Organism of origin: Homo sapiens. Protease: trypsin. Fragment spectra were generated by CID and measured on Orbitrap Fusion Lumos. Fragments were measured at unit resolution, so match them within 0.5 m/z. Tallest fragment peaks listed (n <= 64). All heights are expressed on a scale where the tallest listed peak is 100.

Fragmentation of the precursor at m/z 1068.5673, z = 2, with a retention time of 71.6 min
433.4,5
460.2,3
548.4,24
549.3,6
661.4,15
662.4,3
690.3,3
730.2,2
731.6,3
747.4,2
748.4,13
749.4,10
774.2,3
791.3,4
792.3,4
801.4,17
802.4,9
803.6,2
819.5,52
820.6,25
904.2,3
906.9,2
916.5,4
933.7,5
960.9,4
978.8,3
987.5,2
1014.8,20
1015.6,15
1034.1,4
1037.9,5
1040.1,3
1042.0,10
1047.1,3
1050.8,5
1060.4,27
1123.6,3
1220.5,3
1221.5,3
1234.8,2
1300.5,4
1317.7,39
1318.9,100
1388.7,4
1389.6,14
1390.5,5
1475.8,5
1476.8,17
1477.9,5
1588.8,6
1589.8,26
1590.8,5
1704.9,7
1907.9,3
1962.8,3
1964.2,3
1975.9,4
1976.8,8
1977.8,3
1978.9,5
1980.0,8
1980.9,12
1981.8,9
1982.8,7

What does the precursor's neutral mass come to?
The expression (m/z − 1.00728) × 2 evaluates to 2135.120 Da.

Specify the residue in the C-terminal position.
Arginine, symbol R.

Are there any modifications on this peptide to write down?
Yes, it bears a TMTpro tag on the N-terminus.

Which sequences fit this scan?
#1 (+304.21)-QDLSAPPGYTLTENVAR [99%]

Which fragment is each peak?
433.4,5 b1
460.2,3 ?
548.4,24 b2
549.3,6 b2 13C
661.4,15 b3
662.4,3 b3 13C
690.3,3 ?
730.2,2 ?
731.6,3 ?
747.4,2 ?
748.4,13 b4
749.4,10 ?
774.2,3 ?
791.3,4 ?
792.3,4 ?
801.4,17 b5-H2O
802.4,9 y7 or b5-NH3
803.6,2 ?
819.5,52 b5
820.6,25 b5 13C
904.2,3 ?
906.9,2 ?
916.5,4 b6
933.7,5 ?
960.9,4 ?
978.8,3 ?
987.5,2 ?
1014.8,20 ?
1015.6,15 ?
1034.1,4 ?
1037.9,5 ?
1040.1,3 ?
1042.0,10 ?
1047.1,3 ?
1050.8,5 ?
1060.4,27 prec-NH3(2+)
1123.6,3 y10
1220.5,3 y11
1221.5,3 y11 13C
1234.8,2 ?
1300.5,4 ?
1317.7,39 y12
1318.9,100 ?
1388.7,4 y13
1389.6,14 ?
1390.5,5 ?
1475.8,5 y14
1476.8,17 ?
1477.9,5 ?
1588.8,6 y15
1589.8,26 ?
1590.8,5 ?
1704.9,7 ?
1907.9,3 ?
1962.8,3 ?
1964.2,3 ?
1975.9,4 ?
1976.8,8 ?
1977.8,3 ?
1978.9,5 ?
1980.0,8 ?
1980.9,12 ?
1981.8,9 ?
1982.8,7 ?

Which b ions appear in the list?
b1, b2, b3, b4, b5 and b6.

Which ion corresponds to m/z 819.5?
Peak m/z 819.5 -> b5: the first 5 residues (QDLSA), charge 1+.